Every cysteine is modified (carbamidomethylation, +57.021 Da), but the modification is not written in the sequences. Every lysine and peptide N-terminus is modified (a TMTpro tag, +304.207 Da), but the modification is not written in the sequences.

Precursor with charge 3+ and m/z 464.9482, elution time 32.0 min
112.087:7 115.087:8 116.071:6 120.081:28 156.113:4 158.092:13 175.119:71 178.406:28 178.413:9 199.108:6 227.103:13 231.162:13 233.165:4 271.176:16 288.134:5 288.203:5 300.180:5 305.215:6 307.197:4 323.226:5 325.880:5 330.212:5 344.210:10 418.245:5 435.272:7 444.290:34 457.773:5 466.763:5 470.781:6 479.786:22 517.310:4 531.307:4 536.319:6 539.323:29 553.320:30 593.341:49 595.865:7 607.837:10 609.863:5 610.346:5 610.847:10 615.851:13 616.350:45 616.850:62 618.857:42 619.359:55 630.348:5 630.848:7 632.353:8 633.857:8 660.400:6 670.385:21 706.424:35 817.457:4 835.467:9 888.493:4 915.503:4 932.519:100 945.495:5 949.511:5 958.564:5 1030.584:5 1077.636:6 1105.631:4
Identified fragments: 112.087 is Imm-R-NH3, 120.081 is Imm-F, 158.092 is y1-NH3, 175.119 is y1, 199.108 is int(PE-CO), 227.103 is int(PE), 231.162 is b1++, 271.176 is y2-NH3, 288.203 is y2, 305.215 is whole tag, 344.210 is b3++, 435.272 is y3, 466.763 is y8++, 470.781 is b6-H2O++, 479.786 is b6++, 536.319 is y4, 553.320 is b7++, 593.341 is y5, 609.863 is b8++, 670.385 is b3-NH3, 706.424 is y6, 817.457 is y7-H2O, 835.467 is y7, 932.519 is y8, 958.564 is b6, 1077.636 is a7, 1105.631 is b7
Peptide matches:
#1 RPEIGTFLR	almost certain
Modified residues: only the fixed ones
Theoretical neutral mass: 1391.8210 Da
Matched intensity: 51%
Bonds covered: 8 of 8
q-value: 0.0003
Taxon: Homo sapiens
Measured neutral mass: 1391.823 Da
Stretches of unproven order: none

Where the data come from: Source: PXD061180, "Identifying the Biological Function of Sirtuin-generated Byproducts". The sample analysed here came from Homo sapiens. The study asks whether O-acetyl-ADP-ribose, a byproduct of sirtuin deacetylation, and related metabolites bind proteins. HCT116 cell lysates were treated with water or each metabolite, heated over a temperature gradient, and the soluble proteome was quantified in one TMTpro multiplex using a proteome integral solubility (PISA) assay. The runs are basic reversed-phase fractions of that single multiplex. Enzyme: trypsin. The instrument in this experiment was Orbitrap Fusion Lumos; ions were fragmented by HCD.